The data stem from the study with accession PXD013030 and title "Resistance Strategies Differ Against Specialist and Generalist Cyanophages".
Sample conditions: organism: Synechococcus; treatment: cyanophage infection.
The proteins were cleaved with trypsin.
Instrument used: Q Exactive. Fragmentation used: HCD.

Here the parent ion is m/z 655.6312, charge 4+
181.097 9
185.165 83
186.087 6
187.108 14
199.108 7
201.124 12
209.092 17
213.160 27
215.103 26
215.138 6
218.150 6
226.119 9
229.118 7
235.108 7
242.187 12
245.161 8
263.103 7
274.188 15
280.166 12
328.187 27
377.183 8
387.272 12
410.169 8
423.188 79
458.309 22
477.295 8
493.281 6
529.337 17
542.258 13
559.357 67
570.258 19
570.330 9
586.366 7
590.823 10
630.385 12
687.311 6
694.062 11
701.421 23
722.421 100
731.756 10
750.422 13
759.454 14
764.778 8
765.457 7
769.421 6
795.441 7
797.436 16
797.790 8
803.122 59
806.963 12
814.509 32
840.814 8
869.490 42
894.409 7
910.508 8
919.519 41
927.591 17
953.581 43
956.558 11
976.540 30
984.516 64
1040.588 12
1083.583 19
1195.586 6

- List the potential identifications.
  #1 VIDVLKNPQLAEEDKILATPTLAK (secure)

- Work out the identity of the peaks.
  a2 (185.165), y22+++ (803.122), y17++ (919.519), y8 (814.509), y18++ (976.540), b3 (328.187), b2 (213.160), y7 (701.421), y9 (927.591), y5 (529.337), y14++ (750.422), y2-NH3 (201.124), y15++ (806.963), y6 (630.385), y19++ (1040.588), y19+++ (694.062), y20+++ (731.756), y23+++ (840.814), y17-H2O++ (910.508), y21+++ (764.778), b7-NH3 (765.457), y2 (218.150)